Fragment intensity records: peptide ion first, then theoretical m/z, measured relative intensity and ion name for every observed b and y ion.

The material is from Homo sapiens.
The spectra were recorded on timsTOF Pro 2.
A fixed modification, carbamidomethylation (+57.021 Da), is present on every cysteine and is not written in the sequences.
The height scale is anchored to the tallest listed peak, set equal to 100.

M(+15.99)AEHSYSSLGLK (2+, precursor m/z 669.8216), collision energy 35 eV
348.122;100.00(b3) 485.181;85.11(b4)
854.462;74.46(y8) 317.218;73.39(y3)
430.302;62.74(y4) 991.521;60.64(y9)
909.341;50.00(b8) 604.366;48.93(y6)
822.309;45.75(b7)

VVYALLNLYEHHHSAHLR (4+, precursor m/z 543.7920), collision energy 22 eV
870.458;100.00(y14(2+)) 757.374;57.18(y12(2+))
643.810;53.66(y10(2+)) 813.916;47.22(y13(2+))
546.329;39.89(b5) 433.245;32.25(b4)
994.508;31.08(y8) 1123.550;29.32(y9)
905.977;28.44(y15(2+)) 857.449;28.15(y7)
496.299;17.88(y4) 583.331;17.00(y5)
773.456;11.44(b7) 700.353;8.21(y11(2+))

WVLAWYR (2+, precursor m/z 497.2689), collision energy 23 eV
708.383;100.00(y5) 595.299;48.78(y4)
524.262;48.22(y3) 399.239;43.29(b3)
286.155;42.75(b2) 470.276;35.89(b4)
338.182;35.06(y2) 656.355;33.69(b5)
807.451;30.42(y6)

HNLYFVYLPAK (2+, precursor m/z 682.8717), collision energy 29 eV
428.287;100.00(y4) 315.203;92.24(y3)
937.457;84.42(b7) 774.393;75.54(b6)
365.193;70.02(b3) 252.109;63.87(b2)
1000.550;59.42(y8) 837.487;56.69(y7)
1050.541;53.91(b8) 1227.677;50.54(y10)
1113.634;47.78(y9) 675.325;31.67(b5)